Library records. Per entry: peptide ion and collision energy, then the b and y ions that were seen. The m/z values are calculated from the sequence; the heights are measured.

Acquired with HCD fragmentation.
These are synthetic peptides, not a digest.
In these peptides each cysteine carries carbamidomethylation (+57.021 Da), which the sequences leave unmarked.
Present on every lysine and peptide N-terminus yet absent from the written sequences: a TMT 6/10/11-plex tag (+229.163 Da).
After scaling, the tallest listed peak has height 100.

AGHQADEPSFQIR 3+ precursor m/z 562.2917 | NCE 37
120.081 4 F immonium
175.119 20 y1
248.147 23 b3^2
288.203 5 y2
301.207 7 b1
312.177 86 b4^2
325.685 4 y5^2
347.695 22 b5^2
358.229 38 b2
374.211 12 y6^2
405.209 63 b6^2
416.262 7 y3
469.730 11 b7^2
495.288 100 b3
518.256 2 b8^2
563.330 13 y4
623.346 7 b4
650.362 30 y5
694.383 3 b5
747.415 100 y6
809.410 10 b6
876.457 27 y7
938.453 5 b7
991.484 26 y8
1062.521 18 y9
1190.580 2 y10

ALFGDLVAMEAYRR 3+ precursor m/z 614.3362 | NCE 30
175.119 34 y1
283.164 25 y4^2
301.207 12 b1
347.685 6 y5^2
413.205 6 y6^2
414.291 9 b2
448.724 14 y7^2
498.258 6 y8^2
554.800 100 y9^2
561.360 8 b3
694.363 10 y5
714.359 8 y12^2
733.408 80 b5
770.901 9 y13^2
825.404 7 y6
833.945 42 b13^2
846.492 56 b6
896.441 14 y7
945.561 17 b7
1016.598 11 b8

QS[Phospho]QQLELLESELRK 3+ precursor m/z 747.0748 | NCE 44
323.234 34 y3^2
358.229 53 b1
376.276 100 y1
387.755 2 y4^2
431.271 28 y5^2
495.793 2 y6^2
532.377 4 y2
552.335 5 y7^2
608.877 10 y8^2
645.461 13 y3
673.398 8 y9^2
729.940 3 y10^2
774.503 3 y4
781.344 12 b4
793.969 4 y11^2
861.536 14 y5
894.428 3 b5
990.578 10 y6
1023.471 5 b6
1103.662 10 y7
1216.746 10 y8
1345.789 7 y9
1458.873 8 y10

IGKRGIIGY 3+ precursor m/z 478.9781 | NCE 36
182.081 100 y1
239.103 89 y2
343.254 25 b1
352.187 11 y3
379.270 29 b3^2
400.276 7 b2
457.321 11 b4^2
485.832 11 b5^2
542.374 21 b6^2
546.840 54 y8^2
598.916 7 b7^2
627.427 14 b8^2

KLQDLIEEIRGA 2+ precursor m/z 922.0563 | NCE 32
303.178 10 y3
416.262 86 y4
545.304 31 y5
585.387 17 b6^2
587.428 46 b1
649.908 28 b7^2
674.347 10 y6
714.429 54 b8^2
770.971 12 b9^2
787.431 11 y7
828.571 10 b3
849.022 30 b10^2
877.532 9 b11^2
900.515 100 y8
943.598 94 b4
1015.542 8 y9
1056.682 12 b5
1143.600 11 y10
1169.766 11 b6
1256.684 22 y11
1298.808 14 b7
1427.851 22 b8
1540.935 3 b9

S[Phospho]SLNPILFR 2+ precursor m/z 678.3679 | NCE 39
175.119 100 y1
322.187 20 y2
397.169 21 b1
435.271 17 y3
484.201 4 b2
548.355 4 y4
597.285 9 b3
645.408 54 y5
711.328 75 b4
759.451 23 y6
808.380 2 b5
872.535 14 y7
921.464 9 b6
959.567 30 y8

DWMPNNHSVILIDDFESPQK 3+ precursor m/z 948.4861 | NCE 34
301.197 8 y3^2
345.197 11 b1
376.276 41 y1
504.334 9 y2
531.276 11 b2
562.761 42 b7^2
601.387 83 y3
606.277 100 b8^2
655.811 76 b9^2
662.317 43 b3
688.419 49 y4
712.353 99 b10^2
768.895 39 b11^2
817.462 27 y5
825.437 5 b12^2
873.413 11 b5
882.951 8 b13^2
940.464 15 b14^2
964.530 19 y6
987.456 32 b6
1079.557 22 y7
1194.584 36 y8
1307.668 24 y9
1420.752 18 y10
1533.836 9 y11

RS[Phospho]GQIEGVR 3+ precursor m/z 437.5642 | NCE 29
175.119 63 y1
193.639 25 b1^2
274.187 6 y2
277.138 97 b2^2
287.171 9 y5^2
305.649 14 b3^2
331.209 62 y3
369.678 94 b4^2
426.221 38 b5^2
460.251 100 y4
490.742 28 b6^2
519.253 45 b7^2
568.787 31 b8^2
573.336 72 y5
701.394 6 y6
758.416 45 y7

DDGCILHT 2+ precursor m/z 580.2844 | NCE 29
120.066 3 y1
257.124 78 y2
345.197 5 b1
350.676 1 y6^2
370.208 9 y3
460.224 12 b2
483.293 1 y4
517.246 1 b3
520.755 63 b7^2
677.276 34 b4
700.345 3 y6
790.360 61 b5
815.372 1 y7
903.444 100 b6